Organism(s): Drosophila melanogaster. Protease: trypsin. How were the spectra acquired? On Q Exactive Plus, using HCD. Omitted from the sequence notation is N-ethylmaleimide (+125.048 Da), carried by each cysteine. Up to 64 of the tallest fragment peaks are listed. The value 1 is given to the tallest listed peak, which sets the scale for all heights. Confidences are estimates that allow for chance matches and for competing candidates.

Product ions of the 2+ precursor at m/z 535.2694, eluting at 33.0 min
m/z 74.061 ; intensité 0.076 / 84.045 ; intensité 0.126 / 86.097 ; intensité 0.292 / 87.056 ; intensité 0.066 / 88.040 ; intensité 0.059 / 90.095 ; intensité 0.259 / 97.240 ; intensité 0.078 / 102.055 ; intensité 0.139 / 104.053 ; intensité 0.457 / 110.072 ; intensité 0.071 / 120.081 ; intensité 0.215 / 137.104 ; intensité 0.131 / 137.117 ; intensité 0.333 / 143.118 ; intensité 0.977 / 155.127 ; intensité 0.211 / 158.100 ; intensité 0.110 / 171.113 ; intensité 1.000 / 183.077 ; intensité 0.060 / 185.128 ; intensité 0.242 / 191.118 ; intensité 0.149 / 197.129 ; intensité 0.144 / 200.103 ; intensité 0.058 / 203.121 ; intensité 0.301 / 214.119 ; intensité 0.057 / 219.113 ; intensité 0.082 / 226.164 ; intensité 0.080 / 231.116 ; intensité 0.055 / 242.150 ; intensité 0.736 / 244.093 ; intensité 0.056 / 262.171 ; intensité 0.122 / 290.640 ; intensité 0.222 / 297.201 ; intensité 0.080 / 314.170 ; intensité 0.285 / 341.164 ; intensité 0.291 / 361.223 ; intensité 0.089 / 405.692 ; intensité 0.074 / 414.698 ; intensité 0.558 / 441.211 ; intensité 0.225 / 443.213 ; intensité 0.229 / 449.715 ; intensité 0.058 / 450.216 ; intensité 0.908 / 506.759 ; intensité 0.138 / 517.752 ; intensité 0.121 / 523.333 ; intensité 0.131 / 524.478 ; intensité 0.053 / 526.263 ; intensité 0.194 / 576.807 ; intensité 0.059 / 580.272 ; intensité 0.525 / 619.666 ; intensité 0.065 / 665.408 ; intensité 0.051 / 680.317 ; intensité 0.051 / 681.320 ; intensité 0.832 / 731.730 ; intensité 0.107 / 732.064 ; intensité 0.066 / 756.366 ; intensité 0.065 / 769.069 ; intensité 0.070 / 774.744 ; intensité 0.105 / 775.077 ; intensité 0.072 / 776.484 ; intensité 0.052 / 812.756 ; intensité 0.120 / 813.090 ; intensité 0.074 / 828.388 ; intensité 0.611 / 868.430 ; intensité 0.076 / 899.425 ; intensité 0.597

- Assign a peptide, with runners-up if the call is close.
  {"GLAFTHEER[Label:13C(6)15N(4)]": "almost certain"}

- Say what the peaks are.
  171.113 b2; 143.118 a2; 450.216 y7^2+; 681.320 y5; 242.150 b3; 828.388 y6; 899.425 y7; 414.698 y6^2+; 580.272 y4; 86.097 imm L/I; 341.164 y5^2+; 314.170 y2; 185.128 y1; 443.213 y3; 441.211 y7-H2O^2+; 290.640 y4^2+; 120.081 imm F; 526.263 prec-H2O^2+; 191.118 internal AF-CO; 102.055 imm E; 506.759 y8^2+; 84.045 imm E-H2O; 219.113 internal AF; 74.061 imm T; 405.692 y6-H2O^2+; 110.072 imm H; 756.366 b7

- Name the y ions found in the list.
  y1, y2, y3, y4, y5, y6, y7 and y8.